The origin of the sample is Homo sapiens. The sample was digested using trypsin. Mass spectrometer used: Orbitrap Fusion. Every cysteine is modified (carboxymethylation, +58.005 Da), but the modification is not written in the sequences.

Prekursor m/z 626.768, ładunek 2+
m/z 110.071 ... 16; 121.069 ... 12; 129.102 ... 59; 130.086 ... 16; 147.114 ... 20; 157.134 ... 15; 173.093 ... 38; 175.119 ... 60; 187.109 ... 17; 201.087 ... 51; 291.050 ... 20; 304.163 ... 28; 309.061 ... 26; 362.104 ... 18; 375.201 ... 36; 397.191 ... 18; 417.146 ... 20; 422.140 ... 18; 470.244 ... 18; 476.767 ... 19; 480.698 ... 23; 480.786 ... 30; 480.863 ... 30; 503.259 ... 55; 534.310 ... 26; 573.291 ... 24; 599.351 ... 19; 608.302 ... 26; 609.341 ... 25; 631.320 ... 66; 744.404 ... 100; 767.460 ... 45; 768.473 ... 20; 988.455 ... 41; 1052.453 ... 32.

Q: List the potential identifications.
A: AECM[Oxidation]LQQAER - confident, 99%

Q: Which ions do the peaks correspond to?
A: 173.093 a2, 175.119 y1, 201.087 b2, 304.163 y2, 309.061 int CM[Oxidation], 362.104 b3, 375.201 y3, 422.140 int CM[Oxidation]L, 503.259 y4, 631.320 y5, 744.404 y6, 988.455 y8-CH4SO, 1052.453 y8

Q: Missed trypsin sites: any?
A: No missed sites.

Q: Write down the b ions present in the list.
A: b2 and b3.

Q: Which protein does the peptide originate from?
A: Plastin-2 (LCP1, P13796), residues 334 to 343.